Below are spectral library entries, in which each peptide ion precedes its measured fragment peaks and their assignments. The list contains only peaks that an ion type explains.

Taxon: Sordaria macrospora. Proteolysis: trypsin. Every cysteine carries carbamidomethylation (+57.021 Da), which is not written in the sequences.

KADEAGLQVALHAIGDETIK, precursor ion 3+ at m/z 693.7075
(147.113,27) <y1>
(200.140,9) <b2>
(209.103,8) <internal HA>
(260.196,9) <y2>
(315.165,12) <b3>
(361.244,11) <y3>
(407.210,8) <b8(2+)>
(456.741,10) <b9(2+)>
(490.286,18) <y4>
(492.261,33) <b10(2+)>
(498.221,7) <b5-17>
(515.245,6) <b5>
(548.804,7) <b11(2+)>
(572.266,8) <b6>
(617.334,27) <b12(2+)>
(652.850,21) <b13(2+)>
(662.334,31) <y6>
(685.350,20) <b7>
(709.394,8) <b14(2+)>
(775.420,47) <y7>
(782.939,12) <y15(2+)>
(795.420,14) <b16(2+)>
(813.412,37) <b8>
(818.451,13) <y16(2+)>
(846.457,78) <y8>
(859.941,11) <b17(2+)>
(882.975,8) <y17(2+)>
(901.466,13) <b18-18(2+)>
(910.465,8) <b18(2+)>
(912.480,19) <b9>
(940.488,19) <y18(2+)>
(976.007,18) <y19(2+)>
(983.513,100) <b10>
(1096.599,80) <b11>
(1167.633,32) <y11>
(1266.693,14) <y12>
Match confidence: almost certain, 99%

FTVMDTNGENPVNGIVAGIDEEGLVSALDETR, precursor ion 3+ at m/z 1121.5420
(245.076,5) <internal DE>
(276.166,14) <y2>
(311.171,5) <internal NPV>
(330.179,8) <b3-18>
(368.193,3) <internal PVNG>
(374.119,4) <internal DEE>
(405.210,15) <y3>
(520.236,23) <y4>
(633.316,15) <y5>
(704.355,30) <y6>
(791.388,100) <y7>
(890.456,54) <y8>
(995.411,5) <b9>
(1003.541,11) <y9>
(1060.560,63) <y10>
(1091.443,4) <b10-18>
(1092.421,8) <b10-17>
(1109.456,25) <b10>
(1189.601,18) <y11>
(1300.631,5) <y12-18>
(1318.654,13) <y12>
(1433.672,54) <y13>
(1603.780,24) <y15>
(1674.803,12) <y16>
Match confidence: almost certain, 99%

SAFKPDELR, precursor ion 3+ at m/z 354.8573
(84.081,12) <imm(K-17)>
(86.097,3) <imm(L/I)>
(102.055,1) <imm(E)>
(120.081,11) <imm(F)>
(131.082,54) <a2>
(159.076,12) <b2>
(175.119,7) <y1>
(276.170,8) <internal FK>
(288.202,12) <y2>
(315.166,2) <y5(2+)>
(342.129,1) <internal PDE>
(379.212,4) <y6(2+)>
(399.232,1) <y3-18>
(417.245,12) <y3>
(532.269,3) <y4>
(612.298,2) <y5-17>
(629.324,100) <y5>
Match confidence: almost certain, 99%

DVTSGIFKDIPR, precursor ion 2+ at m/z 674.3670
(175.119,12) <y1>
(187.108,100) <a2>
(215.102,51) <b2>
(228.099,8) <internal TSG-18>
(246.109,8) <internal TSG>
(255.145,6) <y2-17>
(272.171,29) <y2>
(298.139,15) <b3-18>
(316.151,18) <b3>
(385.170,4) <b4-18>
(385.256,64) <y3>
(388.229,9) <y6(2+)>
(442.194,26) <b5-18>
(460.203,9) <b5>
(473.279,14) <y8(2+)>
(500.283,26) <y4>
(516.794,32) <y9(2+)>
(558.313,4) <y10-18(2+)>
(567.320,65) <y10(2+)>
(616.856,10) <y11(2+)>
(628.378,35) <y5>
(665.365,12) <p-18(2+)>
(775.445,92) <y6>
(888.529,26) <y7>
(945.551,60) <y8>
(963.477,27) <b9>
(1032.582,71) <y9>
(1133.631,64) <y10>
Match confidence: almost certain, 99%

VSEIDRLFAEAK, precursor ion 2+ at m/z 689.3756
(129.102,39) <y1-18>
(130.086,22) <y1-17>
(147.113,44) <y1>
(159.112,10) <a2>
(187.109,8) <b2>
(200.139,11) <y2-18>
(218.150,72) <y2>
(329.181,12) <y3-18>
(418.232,12) <y4>
(639.840,8) <y11(2+)>
(700.361,9) <b6>
(834.480,10) <y7>
(932.502,18) <y8-17>
(949.513,14) <y8>
(960.517,19) <b8>
(1003.558,10) <a9>
(1031.552,25) <b9>
(1062.574,19) <y9>
(1132.602,23) <a10>
(1160.587,100) <b10>
(1174.595,11) <y10-17>
(1191.631,14) <y10>
(1231.633,34) <b11>
(1278.664,13) <y11>
Match confidence: almost certain, 99%